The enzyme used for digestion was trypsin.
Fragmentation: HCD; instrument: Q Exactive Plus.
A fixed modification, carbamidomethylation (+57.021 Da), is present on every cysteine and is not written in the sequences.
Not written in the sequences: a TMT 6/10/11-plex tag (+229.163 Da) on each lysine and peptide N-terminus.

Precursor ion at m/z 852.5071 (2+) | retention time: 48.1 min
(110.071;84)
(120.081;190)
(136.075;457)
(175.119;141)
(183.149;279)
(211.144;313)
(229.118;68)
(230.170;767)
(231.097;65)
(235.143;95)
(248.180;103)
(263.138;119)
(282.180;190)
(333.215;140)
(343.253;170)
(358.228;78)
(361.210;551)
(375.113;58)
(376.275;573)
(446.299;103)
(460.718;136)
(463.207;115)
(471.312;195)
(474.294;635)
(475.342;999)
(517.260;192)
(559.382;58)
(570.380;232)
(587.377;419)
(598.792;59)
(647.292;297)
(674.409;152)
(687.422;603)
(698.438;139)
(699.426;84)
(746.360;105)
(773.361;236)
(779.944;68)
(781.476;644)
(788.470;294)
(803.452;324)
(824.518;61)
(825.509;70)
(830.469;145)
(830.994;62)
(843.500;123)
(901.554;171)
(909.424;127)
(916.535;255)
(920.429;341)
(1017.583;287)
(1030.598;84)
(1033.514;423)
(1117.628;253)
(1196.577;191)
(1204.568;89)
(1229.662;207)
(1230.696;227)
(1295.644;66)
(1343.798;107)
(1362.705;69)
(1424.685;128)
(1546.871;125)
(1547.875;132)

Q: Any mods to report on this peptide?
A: No, none to report.

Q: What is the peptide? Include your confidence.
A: MIISEITPDVK [0.99]

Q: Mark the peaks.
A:
  376.275 y1
  475.342 y2
  687.422 y4
  788.470 y5
  901.554 y6
  1030.598 y7
  1117.628 y8
  1343.798 y10
  361.210 b1
  474.294 b2
  587.377 b3
  674.409 b4
  803.452 b5
  916.535 b6
  1017.583 b7
  1229.662 b9
  333.215 a1
  446.299 a2
  559.382 a3
  843.500 parent-H2O++
  230.170 whole tag

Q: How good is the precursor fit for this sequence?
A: Since the calculated m/z is 852.5045, the error works out to +3.0 ppm.